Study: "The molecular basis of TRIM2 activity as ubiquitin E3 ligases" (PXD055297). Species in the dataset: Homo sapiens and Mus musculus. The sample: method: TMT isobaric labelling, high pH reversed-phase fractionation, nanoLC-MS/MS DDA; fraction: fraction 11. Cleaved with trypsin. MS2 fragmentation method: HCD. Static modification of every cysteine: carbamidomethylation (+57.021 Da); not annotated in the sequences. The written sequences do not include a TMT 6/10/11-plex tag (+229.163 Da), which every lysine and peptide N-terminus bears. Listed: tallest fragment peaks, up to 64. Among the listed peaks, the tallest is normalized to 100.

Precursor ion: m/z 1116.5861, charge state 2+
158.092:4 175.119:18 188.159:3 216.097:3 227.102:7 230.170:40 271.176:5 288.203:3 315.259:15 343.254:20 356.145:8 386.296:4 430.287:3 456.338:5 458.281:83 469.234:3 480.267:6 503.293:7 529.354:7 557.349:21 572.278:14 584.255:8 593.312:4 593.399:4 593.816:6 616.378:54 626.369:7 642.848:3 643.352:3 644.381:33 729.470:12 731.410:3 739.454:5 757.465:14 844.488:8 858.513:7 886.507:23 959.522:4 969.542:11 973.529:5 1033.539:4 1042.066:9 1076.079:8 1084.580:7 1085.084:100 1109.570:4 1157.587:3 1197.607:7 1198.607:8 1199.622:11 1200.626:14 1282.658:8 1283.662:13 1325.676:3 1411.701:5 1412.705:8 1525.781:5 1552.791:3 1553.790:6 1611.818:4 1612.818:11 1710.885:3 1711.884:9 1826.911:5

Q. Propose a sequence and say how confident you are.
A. LDVSIEM(ox)PEELDISQLR (high, 99%)

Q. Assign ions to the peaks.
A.
m/z 158.09: y1-NH3
m/z 175.12: y1
m/z 216.10: internal SQ
m/z 227.10: internal PE
m/z 230.17: tag ion
m/z 271.18: y2-NH3
m/z 288.20: y2
m/z 315.26: a1
m/z 343.25: b1
m/z 356.15: internal PEE
m/z 430.29: a2
m/z 458.28: b2
m/z 503.29: y4
m/z 529.35: a3
m/z 557.35: b3
m/z 584.26: internal PEELD
m/z 616.38: y5
m/z 626.37: b4-H2O
m/z 644.38: b4
m/z 729.47: a5
m/z 731.41: y6
m/z 739.45: b5-H2O
m/z 757.47: b5
m/z 844.49: y7
m/z 858.51: a6
m/z 886.51: b6
m/z 969.54: b7-CH4SO
m/z 973.53: y8
m/z 1033.54: b7
m/z 1084.58: prec-CH4SO++
m/z 1199.62: y10
m/z 1200.63: y10 isotope
m/z 1282.66: y11-CH4SO
m/z 1283.66: y11-CH4SO isotope
m/z 1411.70: y12-CH4SO
m/z 1552.79: b12-CH4SO
m/z 1611.82: y14-CH4SO
m/z 1710.89: y15-CH4SO

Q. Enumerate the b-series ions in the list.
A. b1, b2, b3, b4, b5, b6 and b7.

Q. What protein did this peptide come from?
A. Ubiquitin carboxyl-terminal hydrolase 5 (USP5, P45974, Homo sapiens), residues 587 to 603; number of other genes with the same peptide: 1.

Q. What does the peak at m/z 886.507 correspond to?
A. Peak m/z 886.507 -> b6: the first 6 residues (LDVSIE), charge 1+.